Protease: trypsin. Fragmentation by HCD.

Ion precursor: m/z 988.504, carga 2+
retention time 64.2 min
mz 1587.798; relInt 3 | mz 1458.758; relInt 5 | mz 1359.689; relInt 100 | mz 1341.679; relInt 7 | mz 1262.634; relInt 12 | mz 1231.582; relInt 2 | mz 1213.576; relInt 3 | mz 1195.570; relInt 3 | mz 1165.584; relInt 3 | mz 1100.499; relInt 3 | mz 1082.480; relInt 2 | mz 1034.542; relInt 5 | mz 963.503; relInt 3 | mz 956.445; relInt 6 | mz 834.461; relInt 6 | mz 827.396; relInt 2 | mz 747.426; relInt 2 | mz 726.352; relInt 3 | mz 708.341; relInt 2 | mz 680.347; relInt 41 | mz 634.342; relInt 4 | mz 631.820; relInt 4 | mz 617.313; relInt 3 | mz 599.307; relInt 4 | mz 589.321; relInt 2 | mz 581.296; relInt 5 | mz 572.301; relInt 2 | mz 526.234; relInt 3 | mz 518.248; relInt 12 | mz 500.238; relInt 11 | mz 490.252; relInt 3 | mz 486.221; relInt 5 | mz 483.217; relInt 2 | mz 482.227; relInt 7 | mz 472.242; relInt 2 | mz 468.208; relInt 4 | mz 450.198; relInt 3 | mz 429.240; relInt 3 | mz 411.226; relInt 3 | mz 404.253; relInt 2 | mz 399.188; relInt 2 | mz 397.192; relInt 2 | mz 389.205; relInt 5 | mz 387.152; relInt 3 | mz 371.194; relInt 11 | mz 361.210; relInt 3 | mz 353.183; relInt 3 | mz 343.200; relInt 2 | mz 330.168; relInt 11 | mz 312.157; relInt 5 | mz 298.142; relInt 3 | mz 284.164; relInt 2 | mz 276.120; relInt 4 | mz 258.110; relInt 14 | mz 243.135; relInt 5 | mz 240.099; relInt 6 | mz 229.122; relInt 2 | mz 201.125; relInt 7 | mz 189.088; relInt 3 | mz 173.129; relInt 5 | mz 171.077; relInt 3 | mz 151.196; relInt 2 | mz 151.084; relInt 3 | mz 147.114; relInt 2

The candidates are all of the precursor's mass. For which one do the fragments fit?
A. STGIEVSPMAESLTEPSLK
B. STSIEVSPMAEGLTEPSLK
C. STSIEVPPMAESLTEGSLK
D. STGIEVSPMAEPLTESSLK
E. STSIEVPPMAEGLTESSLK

The peptide is STSIEVPPMAESLTEGSLK (C).

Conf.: high, 99%
Assigned peaks:
- y1+, 147.114
- b2-H2O+, 171.077
- int(SI-CO), 173.129
- b2+, 189.088
- int(SI), 201.125
- int(IE), 243.135
- b3-H2O+, 258.110
- b3+, 276.120
- int(SIE-H2O), 312.157
- int(SIE), 330.168
- a4+, 361.210
- b4-H2O+, 371.194
- b4+, 389.205
- int(PPMA), 397.192
- y4+, 404.253
- a5+, 490.252
- b5-H2O+, 500.238
- b5+, 518.248
- int(PPMAE), 526.234
- a6+, 589.321
- b6-H2O+, 599.307
- b6+, 617.313
- y12++, 631.820
- y6+, 634.342
- y13++, 680.347
- y7+, 747.426
- y8+, 834.461
- y9+, 963.503
- y10+, 1034.542
- y11+, 1165.584
- y12+, 1262.634
- y13-H2O+, 1341.679
- y13+, 1359.689
- y14+, 1458.758
- y15+, 1587.798